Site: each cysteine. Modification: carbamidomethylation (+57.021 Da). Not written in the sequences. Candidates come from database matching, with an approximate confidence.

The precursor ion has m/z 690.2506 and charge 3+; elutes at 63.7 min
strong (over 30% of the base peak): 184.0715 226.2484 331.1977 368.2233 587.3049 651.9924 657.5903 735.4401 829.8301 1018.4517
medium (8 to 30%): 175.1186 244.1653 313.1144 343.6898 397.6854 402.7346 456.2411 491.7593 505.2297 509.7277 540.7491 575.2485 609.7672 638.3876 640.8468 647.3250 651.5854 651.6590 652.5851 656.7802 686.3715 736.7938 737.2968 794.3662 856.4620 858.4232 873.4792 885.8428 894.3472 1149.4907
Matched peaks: 175.1186 y1 | 184.0715 b3-98 | 313.1144 b4-98 | 343.6898 y6^2 | 509.7277 y9^2 | 575.2485 y10^2 | 587.3049 y5 | 656.7802 y11^2 | 657.5903 prec-98^3 | 686.3715 y6 | 736.7938 y12^2 | 737.2968 y12^2 M+1 | 829.8301 y14^2 | 858.4232 y8 | 885.8428 y15-17^2 | 894.3472 y15^2 | 1018.4517 y9 | 1149.4907 y10
Candidate: S[Phospho]GGEGECYMCGDVGHFAR 0.99
Mods: phosphorylation on S1 | Calculated mass: 2067.7274 Da | Explained intensity: 50% | Cleavages seen: 10 of 17 | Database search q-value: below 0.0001 | Observed mass: 2067.730 Da | Residues the ladder does not order: S1-G3, G5-E6, G11-D12, G14-A17

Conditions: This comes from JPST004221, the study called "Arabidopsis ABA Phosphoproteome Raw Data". The sample originates from Arabidopsis thaliana. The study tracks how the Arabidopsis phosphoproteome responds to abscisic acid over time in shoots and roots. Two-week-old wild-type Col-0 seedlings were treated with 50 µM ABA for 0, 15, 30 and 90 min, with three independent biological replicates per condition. Sample details: strain: Col-0; genotype: wild type; material: root; treatment: abscisic acid (ABA); dose: 50 µM; time: 0 min; extract: phosphopeptide enrichment (HAMMOC). Protease used: trypsin. For these measurements the instrument was Q Exactive and fragmentation was done by HCD.